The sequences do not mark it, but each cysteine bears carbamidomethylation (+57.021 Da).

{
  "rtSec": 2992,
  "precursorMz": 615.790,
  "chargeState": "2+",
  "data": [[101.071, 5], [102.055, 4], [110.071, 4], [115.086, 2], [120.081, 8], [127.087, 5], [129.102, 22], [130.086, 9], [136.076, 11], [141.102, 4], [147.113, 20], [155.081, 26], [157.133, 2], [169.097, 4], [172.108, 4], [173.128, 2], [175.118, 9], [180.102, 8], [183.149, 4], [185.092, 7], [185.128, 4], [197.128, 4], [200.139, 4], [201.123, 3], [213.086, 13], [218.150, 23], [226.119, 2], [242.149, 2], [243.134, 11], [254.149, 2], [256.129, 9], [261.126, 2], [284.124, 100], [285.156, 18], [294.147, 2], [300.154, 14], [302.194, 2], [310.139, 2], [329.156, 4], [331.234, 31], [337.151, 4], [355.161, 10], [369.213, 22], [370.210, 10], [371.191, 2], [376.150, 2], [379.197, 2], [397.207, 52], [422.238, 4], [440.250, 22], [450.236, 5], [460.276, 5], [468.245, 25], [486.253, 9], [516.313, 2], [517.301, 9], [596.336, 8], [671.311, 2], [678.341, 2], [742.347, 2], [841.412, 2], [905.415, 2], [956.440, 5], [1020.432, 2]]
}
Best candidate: LPDYATEFM[Oxidation]K (confidence 0.90)
Modifications: oxidation on M9
Theoretical neutral mass: 1229.5638 Da
Intensity explained: 15%
Backbone bonds with an ion: 6 of 9
From protein: Lysine--tRNA ligase (PHATRDRAFT_42289, B7GAE4)
Residues: 37-46
Measured neutral mass: 1229.565 Da
Residues the ladder does not order: L1-P2, T6-F8
Fragment assignments: 129.102: y1-H2O, 147.113: y1, 136.076: immonium Y, 130.086: y1-NH3, 120.081: immonium F, 956.440: y8-CH4SO, 183.149: a2, 102.055: immonium E, 1020.432: y8, 841.412: y7-CH4SO, 905.415: y7, 294.147: y2, 671.311: y5, 742.347: y6

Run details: Taxon: Phaeodactylum tricornutum. Conditions of this sample: strain: Pt1 CCMP2561; material: cells; time: 7 days. Enzyme used for proteolysis: trypsin. Note that the data were acquired on Q Exactive HF with HCD fragmentation.